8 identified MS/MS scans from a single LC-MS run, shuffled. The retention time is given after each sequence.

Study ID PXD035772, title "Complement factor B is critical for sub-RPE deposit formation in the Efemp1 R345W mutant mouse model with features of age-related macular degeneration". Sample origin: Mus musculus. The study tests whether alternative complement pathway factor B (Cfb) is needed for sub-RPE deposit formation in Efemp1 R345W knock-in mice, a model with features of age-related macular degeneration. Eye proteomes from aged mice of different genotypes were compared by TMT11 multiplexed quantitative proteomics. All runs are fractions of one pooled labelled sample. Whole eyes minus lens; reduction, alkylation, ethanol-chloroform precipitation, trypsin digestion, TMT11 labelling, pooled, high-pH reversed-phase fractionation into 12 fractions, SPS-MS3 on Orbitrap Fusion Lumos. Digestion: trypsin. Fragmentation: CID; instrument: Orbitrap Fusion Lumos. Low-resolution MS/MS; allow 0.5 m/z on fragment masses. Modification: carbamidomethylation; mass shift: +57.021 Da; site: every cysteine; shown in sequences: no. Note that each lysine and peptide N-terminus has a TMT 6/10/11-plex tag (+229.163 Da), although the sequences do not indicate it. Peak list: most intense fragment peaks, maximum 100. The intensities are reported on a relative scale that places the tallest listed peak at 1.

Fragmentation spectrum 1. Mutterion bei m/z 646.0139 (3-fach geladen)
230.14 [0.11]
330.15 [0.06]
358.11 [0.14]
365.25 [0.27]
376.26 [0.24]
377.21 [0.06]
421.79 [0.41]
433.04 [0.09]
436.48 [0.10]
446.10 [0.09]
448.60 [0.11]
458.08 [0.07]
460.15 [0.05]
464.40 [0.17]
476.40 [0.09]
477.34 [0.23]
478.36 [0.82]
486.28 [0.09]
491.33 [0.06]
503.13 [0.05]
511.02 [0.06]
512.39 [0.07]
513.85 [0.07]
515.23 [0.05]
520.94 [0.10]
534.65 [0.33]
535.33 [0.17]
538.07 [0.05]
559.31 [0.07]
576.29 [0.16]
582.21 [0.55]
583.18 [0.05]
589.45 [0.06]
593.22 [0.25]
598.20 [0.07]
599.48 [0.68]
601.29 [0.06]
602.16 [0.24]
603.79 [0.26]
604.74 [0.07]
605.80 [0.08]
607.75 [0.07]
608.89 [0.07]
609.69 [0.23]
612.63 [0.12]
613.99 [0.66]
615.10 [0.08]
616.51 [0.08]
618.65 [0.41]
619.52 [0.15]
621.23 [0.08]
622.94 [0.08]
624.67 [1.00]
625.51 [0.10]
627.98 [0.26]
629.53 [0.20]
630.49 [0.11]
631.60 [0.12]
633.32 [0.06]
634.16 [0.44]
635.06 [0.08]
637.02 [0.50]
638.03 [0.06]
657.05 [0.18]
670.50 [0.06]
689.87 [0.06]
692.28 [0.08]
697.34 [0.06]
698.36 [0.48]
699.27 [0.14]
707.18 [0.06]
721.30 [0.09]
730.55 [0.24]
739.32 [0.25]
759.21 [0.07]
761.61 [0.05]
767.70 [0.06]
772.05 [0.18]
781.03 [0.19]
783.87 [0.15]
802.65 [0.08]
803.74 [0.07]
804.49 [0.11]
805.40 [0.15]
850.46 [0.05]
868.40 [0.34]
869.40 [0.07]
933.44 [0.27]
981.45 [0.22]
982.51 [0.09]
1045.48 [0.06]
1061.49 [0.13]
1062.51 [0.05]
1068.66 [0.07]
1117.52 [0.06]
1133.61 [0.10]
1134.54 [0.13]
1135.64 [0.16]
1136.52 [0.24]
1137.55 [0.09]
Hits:
- QSHM(+15.99)LLIEDM(+15.99)TK - very strong
Assignments: a1+ at 330.15, b1+ at 358.11, b4++ at 365.25, y1+ at 376.26, y1+ iso1 at 377.21, b5++ at 421.79, y2+ at 477.34, b6++ at 478.36, y6++ at 491.33, b7++ at 534.65, b3+ at 582.21, b3+ iso1 at 583.18, b8++ at 599.48, b9++ at 657.05, y4-H2O+ or b10-H2O++ at 721.30, b10++ at 730.55, y4+ at 739.32, b11++ or y11-H2O++ at 781.03, y5-H2O+ at 850.46, y5+ at 868.40, y5+ iso1 at 869.40, y6+ at 981.45, y6+ iso1 at 982.51, b7+ at 1068.66
Recorded at 78.0 min

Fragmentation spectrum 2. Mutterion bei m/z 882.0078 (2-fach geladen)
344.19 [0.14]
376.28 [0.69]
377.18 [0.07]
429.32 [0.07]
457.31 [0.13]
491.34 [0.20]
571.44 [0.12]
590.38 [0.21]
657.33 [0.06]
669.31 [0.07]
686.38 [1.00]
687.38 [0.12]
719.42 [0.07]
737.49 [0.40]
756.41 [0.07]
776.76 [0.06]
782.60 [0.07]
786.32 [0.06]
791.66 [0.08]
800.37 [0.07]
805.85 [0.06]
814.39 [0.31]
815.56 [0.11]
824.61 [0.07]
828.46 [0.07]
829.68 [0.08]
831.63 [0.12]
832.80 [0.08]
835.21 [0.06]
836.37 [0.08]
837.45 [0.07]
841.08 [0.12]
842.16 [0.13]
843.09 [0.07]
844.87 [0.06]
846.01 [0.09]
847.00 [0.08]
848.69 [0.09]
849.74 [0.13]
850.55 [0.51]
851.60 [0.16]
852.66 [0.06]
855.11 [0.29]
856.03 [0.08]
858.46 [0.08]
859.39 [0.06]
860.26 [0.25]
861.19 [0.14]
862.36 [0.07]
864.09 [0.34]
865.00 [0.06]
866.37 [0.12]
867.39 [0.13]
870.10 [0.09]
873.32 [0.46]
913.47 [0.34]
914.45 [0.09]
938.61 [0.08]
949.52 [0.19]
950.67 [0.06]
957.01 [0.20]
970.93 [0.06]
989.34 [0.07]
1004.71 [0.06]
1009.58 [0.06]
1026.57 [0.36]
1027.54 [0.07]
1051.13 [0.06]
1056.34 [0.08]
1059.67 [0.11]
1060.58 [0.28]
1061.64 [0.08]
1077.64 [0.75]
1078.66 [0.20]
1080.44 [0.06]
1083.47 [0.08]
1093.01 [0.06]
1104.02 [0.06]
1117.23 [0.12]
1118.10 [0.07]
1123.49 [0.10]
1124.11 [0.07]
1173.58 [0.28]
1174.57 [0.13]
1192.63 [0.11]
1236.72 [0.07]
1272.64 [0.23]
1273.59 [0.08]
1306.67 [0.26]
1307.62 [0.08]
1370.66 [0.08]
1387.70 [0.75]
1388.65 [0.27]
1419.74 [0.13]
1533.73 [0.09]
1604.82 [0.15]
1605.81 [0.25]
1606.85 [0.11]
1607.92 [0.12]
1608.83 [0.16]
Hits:
- NINDQVLFVDK - very strong
Assignments: b1+ at 344.19, y1+ at 376.28, y1+ iso1 at 377.18, a2+ at 429.32, b2+ at 457.31, y2+ at 491.34, b3+ at 571.44, y3+ at 590.38, b4-NH3+ at 669.31, b4+ at 686.38, b4+ iso1 at 687.38, y4-H2O+ at 719.42, y4+ at 737.49, a5+ at 786.32, b5+ at 814.39, b5+ iso1 at 815.56, y5+ at 850.55, y5+ iso1 at 851.60, parent-H2O++ at 873.32, b6+ at 913.47, b6+ iso1 at 914.45, y6+ at 949.52, y6+ iso1 at 950.67, b7-NH3+ at 1009.58, b7+ at 1026.57, b7+ iso1 at 1027.54, y7-H2O+ at 1059.67, y7-NH3+ at 1060.58, y7-NH3+ iso1 at 1061.64, y7+ at 1077.64, y7+ iso1 at 1078.66, b8+ at 1173.58, b8+ iso1 at 1174.57, y8+ at 1192.63, b9+ at 1272.64, b9+ iso1 at 1273.59, y9+ at 1306.67, y9+ iso1 at 1307.62, b10-NH3+ at 1370.66, b10+ at 1387.70, b10+ iso1 at 1388.65, y10+ at 1419.74
Recorded at 159.1 min

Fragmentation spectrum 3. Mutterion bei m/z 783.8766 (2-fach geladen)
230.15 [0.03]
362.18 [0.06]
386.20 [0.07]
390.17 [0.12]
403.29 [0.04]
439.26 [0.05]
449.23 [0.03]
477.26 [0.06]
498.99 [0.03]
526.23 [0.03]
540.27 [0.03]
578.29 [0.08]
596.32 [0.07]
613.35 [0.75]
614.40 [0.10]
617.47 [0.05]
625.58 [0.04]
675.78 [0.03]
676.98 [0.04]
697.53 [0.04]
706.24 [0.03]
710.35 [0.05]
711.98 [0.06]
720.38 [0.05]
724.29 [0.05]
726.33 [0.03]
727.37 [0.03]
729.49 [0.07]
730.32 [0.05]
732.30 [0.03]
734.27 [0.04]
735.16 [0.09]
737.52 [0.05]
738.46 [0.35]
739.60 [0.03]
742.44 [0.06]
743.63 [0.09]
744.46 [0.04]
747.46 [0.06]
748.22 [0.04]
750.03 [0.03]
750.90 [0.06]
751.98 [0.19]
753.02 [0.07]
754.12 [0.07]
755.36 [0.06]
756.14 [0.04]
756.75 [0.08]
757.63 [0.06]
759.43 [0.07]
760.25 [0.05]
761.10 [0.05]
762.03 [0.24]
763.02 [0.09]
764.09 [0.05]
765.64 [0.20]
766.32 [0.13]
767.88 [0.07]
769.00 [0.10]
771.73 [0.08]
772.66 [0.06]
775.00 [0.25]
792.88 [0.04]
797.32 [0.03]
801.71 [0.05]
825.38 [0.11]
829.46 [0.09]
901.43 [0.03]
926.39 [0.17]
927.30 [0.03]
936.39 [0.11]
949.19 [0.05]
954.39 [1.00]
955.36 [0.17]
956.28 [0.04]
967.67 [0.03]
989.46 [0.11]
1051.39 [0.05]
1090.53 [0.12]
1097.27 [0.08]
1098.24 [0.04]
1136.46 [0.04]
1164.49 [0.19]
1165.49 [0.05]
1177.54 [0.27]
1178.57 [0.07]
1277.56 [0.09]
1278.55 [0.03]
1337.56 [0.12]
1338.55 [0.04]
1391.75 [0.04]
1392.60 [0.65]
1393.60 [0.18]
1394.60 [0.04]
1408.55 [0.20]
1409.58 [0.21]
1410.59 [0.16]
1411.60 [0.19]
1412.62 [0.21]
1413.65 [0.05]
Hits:
- CSTCSEPILDR - very strong
Assignments: a1+ at 362.18, y3-NH3+ at 386.20, b1+ at 390.17, y3+ at 403.29, a2+ at 449.23, b2+ at 477.26, b3+ at 578.29, y5-NH3+ at 596.32, y5+ at 613.35, y5+ iso1 at 614.40, a4+ at 710.35, b4-H2O+ at 720.38, b4+ at 738.46, b4+ iso1 at 739.60, y6+ at 742.44, parent-H2O++ at 775.00, a5+ at 797.32, b5+ at 825.38, y7+ at 829.46, a6+ at 926.39, b6-H2O+ at 936.39, b6+ at 954.39, b6+ iso1 at 955.36, y8+ at 989.46, b7+ at 1051.39, y9+ at 1090.53, b8+ at 1164.49, b8+ iso1 at 1165.49, y10+ at 1177.54, y10+ iso1 at 1178.57, b9+ at 1277.56, b9+ iso1 at 1278.55, b10+ at 1392.60, b10+ iso1 at 1393.60
Recorded at 61.4 min

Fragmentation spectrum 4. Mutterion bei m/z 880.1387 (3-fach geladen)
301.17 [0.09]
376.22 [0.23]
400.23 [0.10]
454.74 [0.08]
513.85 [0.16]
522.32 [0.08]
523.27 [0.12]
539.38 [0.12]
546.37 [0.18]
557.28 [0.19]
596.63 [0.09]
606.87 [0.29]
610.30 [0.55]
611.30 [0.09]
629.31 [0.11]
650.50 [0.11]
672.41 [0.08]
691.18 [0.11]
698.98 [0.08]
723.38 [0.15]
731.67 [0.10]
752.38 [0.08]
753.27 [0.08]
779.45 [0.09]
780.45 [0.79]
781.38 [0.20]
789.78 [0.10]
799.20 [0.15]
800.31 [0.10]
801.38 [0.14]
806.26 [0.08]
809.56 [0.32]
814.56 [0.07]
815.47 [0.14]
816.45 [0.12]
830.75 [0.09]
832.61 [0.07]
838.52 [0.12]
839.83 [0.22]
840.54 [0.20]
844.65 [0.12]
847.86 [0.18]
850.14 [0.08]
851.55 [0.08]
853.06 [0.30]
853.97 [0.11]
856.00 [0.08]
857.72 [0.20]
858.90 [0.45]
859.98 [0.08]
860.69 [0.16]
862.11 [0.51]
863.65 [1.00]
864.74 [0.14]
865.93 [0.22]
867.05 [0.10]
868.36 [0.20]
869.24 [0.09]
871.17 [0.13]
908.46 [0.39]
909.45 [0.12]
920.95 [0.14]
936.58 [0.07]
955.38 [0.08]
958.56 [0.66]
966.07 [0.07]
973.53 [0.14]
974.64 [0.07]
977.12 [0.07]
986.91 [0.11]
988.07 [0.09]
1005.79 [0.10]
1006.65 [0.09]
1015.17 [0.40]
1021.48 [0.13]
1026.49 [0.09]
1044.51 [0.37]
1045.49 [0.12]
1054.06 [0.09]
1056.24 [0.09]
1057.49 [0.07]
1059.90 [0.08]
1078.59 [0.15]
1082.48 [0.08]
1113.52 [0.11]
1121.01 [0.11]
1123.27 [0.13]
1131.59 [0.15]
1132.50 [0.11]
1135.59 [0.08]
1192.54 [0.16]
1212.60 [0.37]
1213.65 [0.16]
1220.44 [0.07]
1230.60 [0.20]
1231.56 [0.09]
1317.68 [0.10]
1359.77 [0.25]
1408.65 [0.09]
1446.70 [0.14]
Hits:
- LTVEEATASVSEGGGLQGISM(+15.99)K - very strong
Assignments: y1+ at 376.22, y6++ at 454.74, y2+ at 523.27, y3+ at 610.30, y3+ iso1 at 611.30, b11-H2O++ at 650.50, b4+ at 672.41, y4+ at 723.38, b13++ at 752.38, y5+ at 780.45, y5+ iso1 at 781.38, b5+ at 801.38, b15++ at 809.56, b16++ at 865.93, y6+ at 908.46, y6+ iso1 at 909.45, b17-H2O++ at 920.95, b7-H2O+ at 955.38, b18++ at 958.56, b7+ at 973.53, b7+ iso1 at 974.64, b19++ at 1015.17, y7+ at 1021.48, b8-H2O+ at 1026.49, b8+ at 1044.51, b8+ iso1 at 1045.49, y8+ at 1078.59, b9-H2O+ at 1113.52, b9+ at 1131.59, b9+ iso1 at 1132.50, y9+ at 1135.59, y10+ at 1192.54, b10-H2O+ at 1212.60, b10-H2O+ iso1 at 1213.65, b10+ at 1230.60, b10+ iso1 at 1231.56, b11+ at 1317.68, y12+ at 1408.65, b12+ at 1446.70
Recorded at 174.0 min

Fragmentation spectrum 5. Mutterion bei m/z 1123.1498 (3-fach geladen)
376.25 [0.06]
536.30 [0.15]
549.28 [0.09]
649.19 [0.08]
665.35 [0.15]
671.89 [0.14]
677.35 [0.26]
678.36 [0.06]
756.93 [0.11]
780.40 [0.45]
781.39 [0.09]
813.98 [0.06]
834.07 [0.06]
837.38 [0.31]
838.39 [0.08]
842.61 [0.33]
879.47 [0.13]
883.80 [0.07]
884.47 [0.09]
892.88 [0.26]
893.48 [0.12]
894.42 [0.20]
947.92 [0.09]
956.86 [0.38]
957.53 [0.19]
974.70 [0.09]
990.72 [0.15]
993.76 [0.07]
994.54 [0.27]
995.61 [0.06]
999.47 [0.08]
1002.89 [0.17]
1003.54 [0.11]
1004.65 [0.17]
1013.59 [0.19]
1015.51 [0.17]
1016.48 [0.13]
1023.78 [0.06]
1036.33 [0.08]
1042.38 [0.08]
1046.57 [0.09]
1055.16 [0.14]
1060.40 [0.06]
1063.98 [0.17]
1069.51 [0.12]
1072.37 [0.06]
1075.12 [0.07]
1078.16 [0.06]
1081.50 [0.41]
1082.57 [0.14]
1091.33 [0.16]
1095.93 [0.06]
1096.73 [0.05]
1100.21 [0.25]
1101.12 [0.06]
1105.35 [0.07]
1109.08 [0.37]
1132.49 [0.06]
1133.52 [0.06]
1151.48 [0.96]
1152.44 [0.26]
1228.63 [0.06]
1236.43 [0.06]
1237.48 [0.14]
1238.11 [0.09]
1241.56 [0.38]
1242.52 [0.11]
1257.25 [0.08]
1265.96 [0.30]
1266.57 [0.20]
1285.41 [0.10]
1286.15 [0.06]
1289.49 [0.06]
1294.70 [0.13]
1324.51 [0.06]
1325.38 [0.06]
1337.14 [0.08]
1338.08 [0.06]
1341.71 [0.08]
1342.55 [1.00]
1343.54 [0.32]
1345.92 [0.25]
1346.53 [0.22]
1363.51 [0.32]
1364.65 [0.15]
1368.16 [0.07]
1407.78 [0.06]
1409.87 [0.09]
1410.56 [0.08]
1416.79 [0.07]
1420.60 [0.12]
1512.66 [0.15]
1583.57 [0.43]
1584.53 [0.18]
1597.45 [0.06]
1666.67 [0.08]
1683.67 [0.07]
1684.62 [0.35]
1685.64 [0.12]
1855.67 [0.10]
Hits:
- DGFQCGPCPDGYTGNGITCSDVDECK - very strong
Assignments: y1+ at 376.25, y2+ at 536.30, b3+ at 549.28, y3+ at 665.35, y9++ at 671.89, b4+ at 677.35, b4+ iso1 at 678.36, y11++ at 756.93, y4+ at 780.40, y4+ iso1 at 781.39, y12++ at 813.98, b5+ at 837.38, b5+ iso1 at 838.39, y13++ at 842.61, y5+ at 879.47, y14++ at 892.88, b6+ at 894.42, b16-H2O++ at 947.92, b16++ at 956.86, y15++ at 974.70, y6+ at 994.54, y6+ iso1 at 995.61, y16++ at 1002.89, b17-H2O++ at 1004.65, b17++ at 1013.59, b18-H2O++ at 1055.16, y17++ at 1060.40, b18++ at 1063.98, y7+ at 1081.50, y7+ iso1 at 1082.57, y18-H2O++ at 1100.21, y18++ at 1109.08, b8-H2O+ at 1133.52, b8+ at 1151.48, b8+ iso1 at 1152.44, y20-H2O++ at 1228.63, y20++ at 1237.48, y8+ at 1241.56, y8+ iso1 at 1242.52, y21++ at 1265.96, b22++ at 1294.70, y9-H2O+ at 1324.51, y9-H2O+ iso1 at 1325.38, y22-H2O++ at 1337.14, y9+ at 1342.55, y9+ iso1 at 1343.54, y22++ at 1345.92, b10+ at 1363.51, b10+ iso1 at 1364.65, b24-H2O++ at 1407.78, y23++ at 1410.56, b24++ at 1416.79, b11+ at 1420.60, y11+ at 1512.66, b12+ at 1583.57, b12+ iso1 at 1584.53, y13+ at 1683.67, b13+ at 1684.62, b13+ iso1 at 1685.64, b15+ at 1855.67
Recorded at 129.5 min

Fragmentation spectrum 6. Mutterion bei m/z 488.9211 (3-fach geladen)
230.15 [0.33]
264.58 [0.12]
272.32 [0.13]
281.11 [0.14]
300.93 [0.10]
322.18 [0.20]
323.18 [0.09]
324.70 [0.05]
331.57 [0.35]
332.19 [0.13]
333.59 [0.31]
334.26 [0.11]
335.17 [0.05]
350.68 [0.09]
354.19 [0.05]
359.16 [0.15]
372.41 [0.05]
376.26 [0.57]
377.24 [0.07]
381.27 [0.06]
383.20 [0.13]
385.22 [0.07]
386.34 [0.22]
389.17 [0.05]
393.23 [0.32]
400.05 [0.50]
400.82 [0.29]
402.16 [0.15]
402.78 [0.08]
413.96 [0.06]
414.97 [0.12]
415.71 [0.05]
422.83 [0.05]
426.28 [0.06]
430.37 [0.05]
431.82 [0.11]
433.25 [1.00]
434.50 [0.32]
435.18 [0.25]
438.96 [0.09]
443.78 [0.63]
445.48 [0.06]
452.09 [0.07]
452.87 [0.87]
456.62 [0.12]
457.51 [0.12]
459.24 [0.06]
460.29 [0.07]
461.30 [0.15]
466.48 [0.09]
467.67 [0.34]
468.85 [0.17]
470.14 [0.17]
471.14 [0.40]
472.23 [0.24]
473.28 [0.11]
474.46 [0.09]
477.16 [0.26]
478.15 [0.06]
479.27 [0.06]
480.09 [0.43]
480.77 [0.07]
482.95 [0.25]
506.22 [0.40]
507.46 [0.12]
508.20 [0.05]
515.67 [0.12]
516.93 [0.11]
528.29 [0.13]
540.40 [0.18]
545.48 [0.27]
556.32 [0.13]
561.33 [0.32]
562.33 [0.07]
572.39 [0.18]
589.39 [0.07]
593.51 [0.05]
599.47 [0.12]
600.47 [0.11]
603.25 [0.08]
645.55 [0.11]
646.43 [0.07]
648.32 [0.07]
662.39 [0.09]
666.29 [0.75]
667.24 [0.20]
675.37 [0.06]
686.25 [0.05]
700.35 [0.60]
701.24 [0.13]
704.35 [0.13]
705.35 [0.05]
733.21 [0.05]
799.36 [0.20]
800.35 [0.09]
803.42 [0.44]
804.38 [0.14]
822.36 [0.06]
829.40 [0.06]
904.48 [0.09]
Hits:
- NLAGDVCAIM(+15.99)R - very strong
Assignments: y2+ at 322.18, y5++ at 333.59, b5++ at 350.68, y6++ at 383.20, b6++ at 400.05, y3+ at 435.18, b7++ at 480.09, y4+ at 506.22, b8++ at 515.67, b3+ at 528.29, y10++ at 561.33, b9++ at 572.39, y5+ at 666.29, y5+ iso1 at 667.24, b5+ at 700.35, b5+ iso1 at 701.24, b6+ at 799.36, b6+ iso1 at 800.35
Recorded at 101.2 min

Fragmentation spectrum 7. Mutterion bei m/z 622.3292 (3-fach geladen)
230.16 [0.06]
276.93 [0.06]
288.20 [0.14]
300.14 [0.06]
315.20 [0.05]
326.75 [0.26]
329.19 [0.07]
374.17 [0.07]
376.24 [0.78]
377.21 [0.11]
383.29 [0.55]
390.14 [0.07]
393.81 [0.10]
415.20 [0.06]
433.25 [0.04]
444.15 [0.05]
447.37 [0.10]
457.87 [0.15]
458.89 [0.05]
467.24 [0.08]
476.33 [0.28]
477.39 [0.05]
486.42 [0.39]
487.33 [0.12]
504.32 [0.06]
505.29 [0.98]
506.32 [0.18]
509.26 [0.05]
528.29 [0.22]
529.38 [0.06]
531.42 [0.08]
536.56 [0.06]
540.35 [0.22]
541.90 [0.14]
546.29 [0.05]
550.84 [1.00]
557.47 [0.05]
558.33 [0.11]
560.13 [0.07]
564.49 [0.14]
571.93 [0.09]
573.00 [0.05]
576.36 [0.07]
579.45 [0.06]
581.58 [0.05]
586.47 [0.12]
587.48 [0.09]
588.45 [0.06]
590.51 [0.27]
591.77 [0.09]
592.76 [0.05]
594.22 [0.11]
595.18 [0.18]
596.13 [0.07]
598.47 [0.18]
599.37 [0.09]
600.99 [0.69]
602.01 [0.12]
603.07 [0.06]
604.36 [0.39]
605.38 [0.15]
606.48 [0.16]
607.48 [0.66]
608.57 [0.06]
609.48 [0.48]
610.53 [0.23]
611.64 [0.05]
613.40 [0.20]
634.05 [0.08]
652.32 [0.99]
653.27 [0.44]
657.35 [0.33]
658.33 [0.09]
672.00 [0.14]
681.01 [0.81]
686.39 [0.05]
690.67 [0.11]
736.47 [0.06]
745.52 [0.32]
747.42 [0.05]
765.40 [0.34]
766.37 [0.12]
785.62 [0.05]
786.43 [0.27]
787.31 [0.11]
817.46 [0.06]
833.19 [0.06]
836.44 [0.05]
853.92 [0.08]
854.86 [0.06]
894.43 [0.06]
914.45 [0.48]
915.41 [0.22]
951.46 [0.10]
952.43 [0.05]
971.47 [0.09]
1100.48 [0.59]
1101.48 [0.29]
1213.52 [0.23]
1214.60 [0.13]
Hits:
- GQIEEQGELM(+15.99)EK - very strong
Assignments: y3++ at 326.75, y1+ at 376.24, y1+ iso1 at 377.21, y4++ at 383.29, b2+ at 415.20, b6++ at 457.87, y6-H2O++ at 467.24, y6++ at 476.33, b7++ at 486.42, y2+ at 505.29, y2+ iso1 at 506.32, b3+ at 528.29, b3+ iso1 at 529.38, y7-H2O++ at 531.42, y7++ at 540.35, b8-H2O++ at 541.90, b8++ at 550.84, b9-H2O++ at 598.47, b9++ at 607.48, y3+ at 652.32, y3+ iso1 at 653.27, b4+ at 657.35, b4+ iso1 at 658.33, b10-H2O++ at 672.00, b10++ at 681.01, b11-H2O++ at 736.47, b11++ at 745.52, y4-H2O+ at 747.42, y4+ at 765.40, y4+ iso1 at 766.37, b5+ at 786.43, b5+ iso1 at 787.31, y5+ at 894.43, b6+ at 914.45, b6+ iso1 at 915.41, y6+ at 951.46, y6+ iso1 at 952.43, b7+ at 971.47, b8+ at 1100.48, b8+ iso1 at 1101.48, b9+ at 1213.52, b9+ iso1 at 1214.60
Recorded at 77.4 min

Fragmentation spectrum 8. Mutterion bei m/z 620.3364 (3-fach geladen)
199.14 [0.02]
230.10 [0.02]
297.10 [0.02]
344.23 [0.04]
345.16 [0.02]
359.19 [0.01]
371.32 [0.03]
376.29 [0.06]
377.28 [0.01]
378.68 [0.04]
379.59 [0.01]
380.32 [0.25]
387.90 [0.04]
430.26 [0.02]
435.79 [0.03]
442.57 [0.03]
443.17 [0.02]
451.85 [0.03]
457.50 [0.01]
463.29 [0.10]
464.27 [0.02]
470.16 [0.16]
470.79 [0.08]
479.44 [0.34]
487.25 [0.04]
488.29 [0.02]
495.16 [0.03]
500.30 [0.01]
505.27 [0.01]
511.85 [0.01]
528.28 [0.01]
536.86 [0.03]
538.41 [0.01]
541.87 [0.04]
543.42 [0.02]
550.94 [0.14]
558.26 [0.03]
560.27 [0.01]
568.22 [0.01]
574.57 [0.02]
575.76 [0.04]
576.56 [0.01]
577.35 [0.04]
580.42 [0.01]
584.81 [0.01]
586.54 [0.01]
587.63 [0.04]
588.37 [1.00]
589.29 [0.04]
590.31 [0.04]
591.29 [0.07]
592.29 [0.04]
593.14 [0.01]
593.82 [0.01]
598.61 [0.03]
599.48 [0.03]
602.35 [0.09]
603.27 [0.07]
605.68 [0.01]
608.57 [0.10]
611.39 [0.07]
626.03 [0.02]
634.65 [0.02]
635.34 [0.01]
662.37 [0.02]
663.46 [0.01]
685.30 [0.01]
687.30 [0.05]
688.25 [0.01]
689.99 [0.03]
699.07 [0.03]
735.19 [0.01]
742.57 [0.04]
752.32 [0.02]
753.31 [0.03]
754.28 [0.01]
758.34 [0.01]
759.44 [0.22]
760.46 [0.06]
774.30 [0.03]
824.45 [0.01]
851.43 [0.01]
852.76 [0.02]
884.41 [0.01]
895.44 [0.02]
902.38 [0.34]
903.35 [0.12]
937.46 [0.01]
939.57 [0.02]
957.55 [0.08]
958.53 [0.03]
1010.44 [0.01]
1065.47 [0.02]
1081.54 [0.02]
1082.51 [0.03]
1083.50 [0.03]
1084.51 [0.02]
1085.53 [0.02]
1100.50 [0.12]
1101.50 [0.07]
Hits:
- AEQESQPTPAQSK - very strong
Assignments: y1+ at 376.29, y1+ iso1 at 377.28, y5++ at 380.32, b2+ at 430.26, b6++ at 451.85, y2+ at 463.29, y2+ iso1 at 464.27, y7-H2O++ at 470.16, y7++ at 479.44, y8++ at 543.42, b8++ at 550.94, b3+ at 558.26, y3+ at 591.29, y4+ at 662.37, y4+ iso1 at 663.46, b4+ at 687.30, b4+ iso1 at 688.25, y5+ at 759.44, y5+ iso1 at 760.46, b5+ at 774.30, b6+ at 902.38, b6+ iso1 at 903.35, y7+ at 957.55, y7+ iso1 at 958.53, b8-H2O+ at 1082.51, b8+ at 1100.50, b8+ iso1 at 1101.50
Recorded at 29.8 min